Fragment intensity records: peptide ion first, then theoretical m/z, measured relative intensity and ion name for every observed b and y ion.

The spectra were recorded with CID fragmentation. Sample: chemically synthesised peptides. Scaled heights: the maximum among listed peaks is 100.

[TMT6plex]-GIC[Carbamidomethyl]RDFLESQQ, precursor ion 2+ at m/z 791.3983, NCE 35
275.135	1	y2
287.192	3	b1
362.167	3	y3
400.276	5	b2
416.221	17	b5++
489.755	7	b6++
491.210	1	y4
546.297	10	b7++
560.306	4	b3
604.294	3	y5
610.818	77	b8++
654.334	16	b9++
716.407	5	b4
718.364	100	b10++
751.362	9	y6
831.434	42	b5
866.389	1	y7
978.503	5	b6
1022.490	3	y8
1091.587	11	b7
1182.521	5	y9
1220.630	16	b8
1295.605	2	y10
1307.661	6	b9
1435.720	6	b10

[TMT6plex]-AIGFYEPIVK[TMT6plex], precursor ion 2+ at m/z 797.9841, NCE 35
301.207	19	b1
376.276	32	y1
414.291	16	b2
471.313	19	b3
475.344	20	y2
489.297	2	y6++
588.428	3	y3
591.342	2	y8++
618.381	29	b4
647.884	2	y9++
685.481	100	y4
781.445	26	b5
814.524	14	y5
910.487	76	b6
977.587	28	y6
1007.540	4	b7
1120.624	14	b8
1124.655	11	y7
1181.677	39	y8
1219.692	23	b9
1294.761	17	y9

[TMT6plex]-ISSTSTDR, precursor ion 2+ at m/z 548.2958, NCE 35
175.119	30	y1
239.616	1	y4++
290.146	2	y2
343.254	19	b1
377.172	2	y7++
391.194	2	y3
430.286	9	b2
478.226	7	y4
517.318	31	b3
579.273	6	y5
618.366	17	b4
666.305	10	y6
705.398	15	b5
753.337	48	y7
806.446	11	b6
921.473	100	b7

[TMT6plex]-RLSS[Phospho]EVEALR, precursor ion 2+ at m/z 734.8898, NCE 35
288.203	7	y2
294.179	2	y5++
358.701	4	y6++
359.240	100	y3
386.271	40	b1
485.716	3	y8++
488.283	30	y4
491.252	5	b6++
499.355	25	b2
542.258	20	y9++
555.773	6	b7++
586.387	48	b3
587.351	89	y5
591.292	25	b8++
647.834	20	b9++
716.394	85	y6
753.386	3	b4
882.428	22	b5
883.392	29	y7
970.424	12	y8
981.497	18	b6
1083.508	28	y9
1110.539	67	b7
1181.577	11	b8
1294.661	43	b9

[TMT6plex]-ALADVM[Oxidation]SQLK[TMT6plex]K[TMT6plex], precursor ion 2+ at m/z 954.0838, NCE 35
301.207	8	b1
376.276	19	y1
414.291	14	b2
485.328	12	b3
600.355	100	b4
604.875	3	y6++
654.410	35	y7++
699.424	30	b5
711.923	4	y8++
733.534	28	y2
747.442	5	y9++
766.450	18	b10++
803.984	15	y10++
846.459	25	b6
933.491	3	b7
974.676	8	y4
1061.550	32	b8
1174.634	10	b9
1208.744	15	y6
1307.812	39	y7
1422.839	12	y8
1493.876	9	y9
1531.892	14	b10
1606.960	5	y10

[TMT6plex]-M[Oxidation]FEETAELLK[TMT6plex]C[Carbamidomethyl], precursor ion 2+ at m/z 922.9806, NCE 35
536.306	2	y2
649.390	2	y3
762.474	2	y4
833.960	6	b10++
891.517	100	y5
1063.602	1	y7
1192.645	1	y8

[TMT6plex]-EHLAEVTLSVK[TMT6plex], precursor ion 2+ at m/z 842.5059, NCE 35
359.213	20	b1
376.276	43	y1
405.221	2	b5++
454.756	4	b6++
475.344	14	y2
496.272	39	b2
505.279	6	b7++
561.821	4	b8++
562.376	37	y3
594.874	2	y9++
609.356	43	b3
654.872	4	b10++
663.403	12	y10++
675.460	18	y4
680.393	31	b4
776.508	55	y5
809.435	100	b5
875.576	39	y6
908.504	35	b6
1004.619	22	y7
1009.552	10	b7
1075.656	55	y8
1122.636	14	b8
1188.740	20	y9
1209.668	6	b9
1308.736	14	b10
1325.799	29	y10

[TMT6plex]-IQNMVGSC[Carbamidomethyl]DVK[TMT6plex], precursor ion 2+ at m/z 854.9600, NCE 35
343.254	13	b1
376.276	24	y1
471.313	20	b2
475.344	76	y2
585.356	22	b3
590.371	4	y3
619.807	3	y9++
716.396	39	b4
750.402	8	y4
815.465	47	b5
837.434	21	y5
872.486	7	b6
894.455	55	y6
959.518	11	b7
993.524	36	y7
1119.549	3	b8
1124.564	13	y8
1234.576	100	b9
1238.607	21	y9
1333.644	16	b10
1366.666	17	y10

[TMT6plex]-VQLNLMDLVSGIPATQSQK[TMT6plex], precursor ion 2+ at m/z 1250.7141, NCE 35
376.276	2	y1
457.297	4	b2
504.334	2	y2
570.381	3	b3
591.366	6	y3
684.424	9	b4
719.425	3	y4
797.508	11	b5
820.473	8	y5
891.510	1	y6
928.549	9	b6
988.562	100	y7
1043.576	44	b7
1101.646	6	y8
1156.660	24	b8
1158.668	15	y9
1255.728	9	b9
1342.760	9	b10
1344.768	10	y11
1399.782	11	b11
1457.853	17	y12
1512.866	39	b12
1572.879	6	y13
1680.956	1	b14
1703.920	5	y14
1817.004	1	y15
1931.047	3	y16

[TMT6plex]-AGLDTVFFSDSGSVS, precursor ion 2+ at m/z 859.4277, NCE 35
471.313	12	b3
586.340	12	b4
638.263	19	y7
687.387	12	b5
785.331	50	y8
786.456	100	b6
932.400	38	y9
933.524	75	b7
1080.593	56	b8
1167.625	12	b9
1282.652	6	b10

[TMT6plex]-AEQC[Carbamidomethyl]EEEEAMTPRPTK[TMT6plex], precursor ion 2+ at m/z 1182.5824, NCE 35
376.276	8	y1
430.250	27	b2
477.323	2	y2
558.308	24	b3
565.831	5	y8++
574.376	38	y3
630.353	4	y9++
694.874	8	y10++
718.339	21	b4
730.477	6	y4
759.395	7	y11++
823.917	2	y12++
827.530	92	y5
847.382	52	b5
895.898	20	b13++
903.932	5	y13++
928.578	62	y6
967.961	18	y14++
976.424	58	b6
994.948	9	b15++
1032.482	16	y15++
1059.618	42	y7
1105.467	92	b7
1130.655	100	y8
1234.510	81	b8
1259.698	49	y9
1305.547	51	b9
1388.740	40	y10
1436.587	51	b10
1517.783	32	y11
1537.635	30	b11
1634.688	2	b12
1646.826	9	y12
1790.789	18	b13
1806.856	11	y13
1934.915	8	y14
1988.889	2	b15